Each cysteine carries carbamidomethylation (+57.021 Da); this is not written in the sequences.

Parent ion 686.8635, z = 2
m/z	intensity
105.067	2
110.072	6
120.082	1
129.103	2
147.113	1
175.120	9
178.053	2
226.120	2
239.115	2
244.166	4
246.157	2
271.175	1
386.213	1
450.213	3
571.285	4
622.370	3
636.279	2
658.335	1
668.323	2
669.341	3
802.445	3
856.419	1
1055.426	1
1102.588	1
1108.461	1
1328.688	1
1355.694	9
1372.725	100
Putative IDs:
1. RGEIDGVEQLTR	90%
Mods: none | Molecular formula: C56H97N19O21 | Explained intensity: 70% | Bond coverage: 3 of 11 | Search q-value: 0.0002 | Source protein: Endonuclease NucS (nucS, A0ABY3YY51) | Observed mass: 1371.712 Da | Order not fixed by the main ion series: R1-D5, G6-E8, Q9-T11
Fragment matches: 175.12 [y1], 571.29 [b5], 802.45 [y7], 856.42 [b8], 1372.73 [parent]

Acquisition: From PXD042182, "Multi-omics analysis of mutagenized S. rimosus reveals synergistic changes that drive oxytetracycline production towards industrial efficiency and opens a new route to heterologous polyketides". The material is from Streptomyces rimosus subsp. rimosus. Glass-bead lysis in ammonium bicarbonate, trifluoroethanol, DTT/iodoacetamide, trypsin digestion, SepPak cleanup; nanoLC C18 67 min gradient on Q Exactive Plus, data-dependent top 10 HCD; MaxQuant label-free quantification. Conditions of this sample: material: cells. Digested with trypsin. Fragment m/z values are singly charged equivalents where a charge could be assigned, and as recorded otherwise.